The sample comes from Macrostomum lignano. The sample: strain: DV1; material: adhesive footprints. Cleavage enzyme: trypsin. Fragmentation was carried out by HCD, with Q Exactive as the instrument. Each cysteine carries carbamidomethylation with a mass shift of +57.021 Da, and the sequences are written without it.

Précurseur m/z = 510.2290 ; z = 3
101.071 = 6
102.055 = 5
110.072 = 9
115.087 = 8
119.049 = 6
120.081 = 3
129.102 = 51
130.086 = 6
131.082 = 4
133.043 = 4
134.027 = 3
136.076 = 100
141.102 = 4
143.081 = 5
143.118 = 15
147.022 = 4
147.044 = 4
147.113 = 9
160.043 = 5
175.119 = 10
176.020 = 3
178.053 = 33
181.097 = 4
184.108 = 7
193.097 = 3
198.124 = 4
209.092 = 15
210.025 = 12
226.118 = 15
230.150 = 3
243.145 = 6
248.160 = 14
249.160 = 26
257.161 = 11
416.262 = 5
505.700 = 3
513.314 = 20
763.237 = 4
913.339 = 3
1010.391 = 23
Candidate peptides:
  YLNKPTCECDTK, probability 90%
Modifications: only the fixed ones
Molecular formula: C63H101N17O23S2
Calculated mass: 1527.6698 Da
Intensity explained: 53%
Bond coverage: 4 of 11
Observed mass: 1527.665 Da
Stretches of unproven order: Y1-K4, T6-D10
Peak assignments: immonium E at 102.055; y1-H2O at 129.102; y1-NH3 at 130.086; immonium C(cam) at 133.043; immonium Y at 136.076; y1 at 147.113; y2-H2O at 230.150; y2 at 248.160; a2 at 249.160; y8 2+ at 505.700; int PTCECD at 763.237; y7 at 913.339; y8 at 1010.391